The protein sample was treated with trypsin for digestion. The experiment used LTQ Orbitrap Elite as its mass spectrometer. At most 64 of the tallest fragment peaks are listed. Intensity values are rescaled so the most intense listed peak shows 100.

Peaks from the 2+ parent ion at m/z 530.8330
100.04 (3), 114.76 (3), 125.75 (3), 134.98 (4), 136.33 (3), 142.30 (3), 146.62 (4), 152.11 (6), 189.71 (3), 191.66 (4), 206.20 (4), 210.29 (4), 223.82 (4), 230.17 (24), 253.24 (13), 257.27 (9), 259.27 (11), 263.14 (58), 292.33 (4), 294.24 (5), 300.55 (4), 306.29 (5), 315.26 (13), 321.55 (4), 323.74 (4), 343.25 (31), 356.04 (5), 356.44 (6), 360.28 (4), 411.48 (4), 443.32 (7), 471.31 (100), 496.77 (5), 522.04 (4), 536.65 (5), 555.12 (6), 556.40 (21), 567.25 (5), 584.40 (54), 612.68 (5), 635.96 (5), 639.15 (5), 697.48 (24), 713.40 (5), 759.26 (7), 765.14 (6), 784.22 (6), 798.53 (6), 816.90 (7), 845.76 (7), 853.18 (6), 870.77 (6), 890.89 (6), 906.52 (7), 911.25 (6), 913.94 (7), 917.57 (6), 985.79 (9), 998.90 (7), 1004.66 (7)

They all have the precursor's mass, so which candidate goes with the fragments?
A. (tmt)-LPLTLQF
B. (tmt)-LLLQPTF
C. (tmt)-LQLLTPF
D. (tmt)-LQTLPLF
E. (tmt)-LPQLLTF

C, i.e. (tmt)-LQLLTPF. Matched b and y ions stand at 1 for A, 2 for B, 6 for C, 2 for D and 1 for E.

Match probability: 0.90
Peaks accounted for:
230.17: cleaved tag
263.14: y2
315.26: a1
343.25: b1
443.32: a2
471.31: b2
556.40: a3
584.40: b3
697.48: b4
798.53: b5